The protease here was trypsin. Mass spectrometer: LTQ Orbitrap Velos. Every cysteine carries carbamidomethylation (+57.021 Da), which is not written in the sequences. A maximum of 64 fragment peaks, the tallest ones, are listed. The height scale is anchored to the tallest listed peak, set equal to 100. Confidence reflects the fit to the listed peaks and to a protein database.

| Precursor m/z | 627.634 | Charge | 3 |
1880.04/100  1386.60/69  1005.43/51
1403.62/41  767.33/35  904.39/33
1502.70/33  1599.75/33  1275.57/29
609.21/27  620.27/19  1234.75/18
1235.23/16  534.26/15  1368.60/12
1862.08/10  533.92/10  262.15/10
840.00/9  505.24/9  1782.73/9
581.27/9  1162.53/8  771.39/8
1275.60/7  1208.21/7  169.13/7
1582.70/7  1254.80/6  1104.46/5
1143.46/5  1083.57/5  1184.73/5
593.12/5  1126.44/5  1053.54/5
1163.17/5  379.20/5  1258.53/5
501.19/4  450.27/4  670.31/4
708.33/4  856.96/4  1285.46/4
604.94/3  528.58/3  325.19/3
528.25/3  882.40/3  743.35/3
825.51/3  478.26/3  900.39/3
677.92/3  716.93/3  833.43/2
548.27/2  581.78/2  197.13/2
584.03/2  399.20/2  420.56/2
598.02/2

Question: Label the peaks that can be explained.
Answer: 262.15 -> y2 +SR, 505.24 -> y5 +AGD, 620.27 -> y6 +D, 767.33 -> y7 +F, 904.39 -> y8 +H, 1005.43 -> y9 +T, 581.27 -> y11^2 +GV, 1275.57 -> y12 +N, 1403.62 -> y13 +Q, 1502.70 -> y14 +V, 1599.75 -> y15 +P, 533.92 -> y15^3, 379.20 -> b4, 478.26 -> b5 +V, 1386.60 -> y13-17, 450.27 -> a5, 169.13 -> int(PV-28), 197.13 -> int(PV), 325.19 -> int(PVQ), 399.20 -> int(VQNG), 534.26 -> y15^3 13C

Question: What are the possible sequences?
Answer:
- [Gln->pyro-Glu]-QGLPVQNGVTHFDAGDSR 99%